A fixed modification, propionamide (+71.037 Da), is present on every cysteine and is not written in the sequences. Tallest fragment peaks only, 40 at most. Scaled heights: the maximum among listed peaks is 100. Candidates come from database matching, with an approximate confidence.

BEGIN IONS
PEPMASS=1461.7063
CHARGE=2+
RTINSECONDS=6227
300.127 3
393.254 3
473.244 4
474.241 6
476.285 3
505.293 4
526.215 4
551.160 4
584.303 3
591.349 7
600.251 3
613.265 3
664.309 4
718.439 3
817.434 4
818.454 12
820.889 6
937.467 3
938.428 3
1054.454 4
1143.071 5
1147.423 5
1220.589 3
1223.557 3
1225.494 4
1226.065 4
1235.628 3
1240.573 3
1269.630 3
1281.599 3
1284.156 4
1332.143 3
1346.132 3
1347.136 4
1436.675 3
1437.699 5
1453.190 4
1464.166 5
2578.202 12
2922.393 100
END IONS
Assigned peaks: y_5 (591.349); y_7 +PE (817.434); b_4 (505.293); b_12 (1436.675); b_22 (2578.202); precursor-NH3++ (1453.190); precursor (2922.393)
Top hit: LFIMNLDQNEFAGFSYTNPEFVINV [60%]

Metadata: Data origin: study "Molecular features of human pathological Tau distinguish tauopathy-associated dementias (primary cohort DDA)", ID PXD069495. The sample under study is from Homo sapiens. Experimental condition: material: cerebral cortex; clinical group: Alzheimer disease; extract: sarkosyl-insoluble fraction. The proteins had been digested by trypsin. Acquisition was done on timsTOF Pro.